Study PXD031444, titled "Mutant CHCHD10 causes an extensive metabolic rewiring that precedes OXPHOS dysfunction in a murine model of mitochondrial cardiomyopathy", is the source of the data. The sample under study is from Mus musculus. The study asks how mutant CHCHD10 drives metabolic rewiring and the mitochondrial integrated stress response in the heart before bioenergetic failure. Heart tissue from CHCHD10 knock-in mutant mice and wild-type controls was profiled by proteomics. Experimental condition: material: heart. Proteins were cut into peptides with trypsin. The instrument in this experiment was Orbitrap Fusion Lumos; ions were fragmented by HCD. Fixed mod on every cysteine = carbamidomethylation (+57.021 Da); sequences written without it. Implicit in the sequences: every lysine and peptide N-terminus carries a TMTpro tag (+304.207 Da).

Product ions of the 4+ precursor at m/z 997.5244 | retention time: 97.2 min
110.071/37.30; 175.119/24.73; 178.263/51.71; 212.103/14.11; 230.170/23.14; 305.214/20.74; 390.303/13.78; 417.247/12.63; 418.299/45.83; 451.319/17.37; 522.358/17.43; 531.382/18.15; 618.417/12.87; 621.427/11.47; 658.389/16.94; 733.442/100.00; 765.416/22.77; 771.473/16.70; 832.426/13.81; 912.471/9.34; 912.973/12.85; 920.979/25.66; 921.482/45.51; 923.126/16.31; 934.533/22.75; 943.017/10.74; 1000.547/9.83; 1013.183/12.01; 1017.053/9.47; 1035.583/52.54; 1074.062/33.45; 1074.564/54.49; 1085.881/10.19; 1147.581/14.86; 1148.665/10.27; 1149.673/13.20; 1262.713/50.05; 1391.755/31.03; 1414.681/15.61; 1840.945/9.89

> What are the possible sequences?
ILSDPSDDTKGFFDPNTHENLTYLQLLER
Conf.: 0.99

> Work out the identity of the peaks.
imm H at 110.071; y1 at 175.119; internal-PN at 212.103; cleaved tag at 305.214; a1 at 390.303; y3 at 417.247; b1 at 418.299; b2 at 531.382; b3 at 618.417; y5 at 658.389; b4 at 733.442; y6 at 771.473; y15-17^2+ at 912.471; y15-17^2+ M+1 at 912.973; y15^2+ at 920.979; y15^2+ M+1 at 921.482; y7 at 934.533; b12^2+ at 943.017; y8 at 1035.583; b14^2+ at 1074.062; b14^2+ M+1 at 1074.564; b8 at 1147.581; y9 at 1148.665; y9 M+1 at 1149.673; y10 at 1262.713; y11 at 1391.755; y15 at 1840.945

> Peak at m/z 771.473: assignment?
m/z 771.473 is identified as y6, representing the last 6 residues (LQLLER), charge 1+.

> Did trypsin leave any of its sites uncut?
1 missed, following K10.

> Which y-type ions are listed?
y1, y3, y5, y6, y7, y8, y9, y10, y11 and y15.

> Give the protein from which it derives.
Plectin (Plec, Q9QXS1), residues 2986 to 3014; number of other genes with the same peptide: 1.